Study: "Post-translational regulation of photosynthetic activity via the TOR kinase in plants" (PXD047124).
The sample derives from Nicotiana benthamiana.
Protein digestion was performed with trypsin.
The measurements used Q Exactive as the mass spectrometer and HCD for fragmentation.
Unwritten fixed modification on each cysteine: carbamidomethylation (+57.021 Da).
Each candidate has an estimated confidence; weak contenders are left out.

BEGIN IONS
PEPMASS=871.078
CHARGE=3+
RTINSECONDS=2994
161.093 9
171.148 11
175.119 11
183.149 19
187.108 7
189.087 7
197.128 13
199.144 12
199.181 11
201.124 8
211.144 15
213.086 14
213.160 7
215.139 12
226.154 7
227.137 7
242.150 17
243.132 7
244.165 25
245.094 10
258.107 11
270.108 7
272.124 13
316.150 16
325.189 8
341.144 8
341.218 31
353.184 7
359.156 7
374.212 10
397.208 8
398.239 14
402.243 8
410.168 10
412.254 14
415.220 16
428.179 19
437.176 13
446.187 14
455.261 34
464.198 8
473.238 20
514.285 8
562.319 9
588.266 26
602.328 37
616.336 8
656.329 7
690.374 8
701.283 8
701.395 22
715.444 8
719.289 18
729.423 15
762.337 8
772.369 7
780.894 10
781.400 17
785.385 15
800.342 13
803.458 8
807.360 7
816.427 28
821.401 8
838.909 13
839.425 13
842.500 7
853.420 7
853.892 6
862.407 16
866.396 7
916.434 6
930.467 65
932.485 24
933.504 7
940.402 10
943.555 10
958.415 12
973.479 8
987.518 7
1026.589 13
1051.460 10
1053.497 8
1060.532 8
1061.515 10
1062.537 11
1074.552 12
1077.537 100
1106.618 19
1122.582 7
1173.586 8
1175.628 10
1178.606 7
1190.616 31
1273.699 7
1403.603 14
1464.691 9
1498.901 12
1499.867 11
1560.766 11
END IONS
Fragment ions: y2 244.165; y3 341.218; y4 398.239; y5 455.261; y6 602.328; y7 701.395; y8 816.427; y9 930.467; y10 1077.537; y11 1190.616; y15 1560.766; y15++ 780.894; b2 189.087; b5 464.198; b8 821.401; b10 1051.460; y2-H2O 226.154; y2-NH3 227.137; y11-NH3 1173.586; y15-NH3++ 772.369; b3-H2O 272.124; b4-H2O 359.156; b5-H2O 446.187; b7-H2O 656.329; b14-H2O 1403.603; a2 161.093; internal PDG 270.108; internal PLFD 473.238; internal PLFDD 588.266; y15++ isotope 781.400
Likeliest peptide: STTSSPLFDDPDGTLFNDVFGGPPK
Confidence: confident, 99%
Mods: none
Chemical formula: C117H171N27O41
Calculated mass: 2610.2126 Da
Matched intensity: 45%
Precursor neutral mass: 2610.212 Da
Stretches of unproven order: S1-T2, T3-S5, P6-F8, P11-T14, P24-K25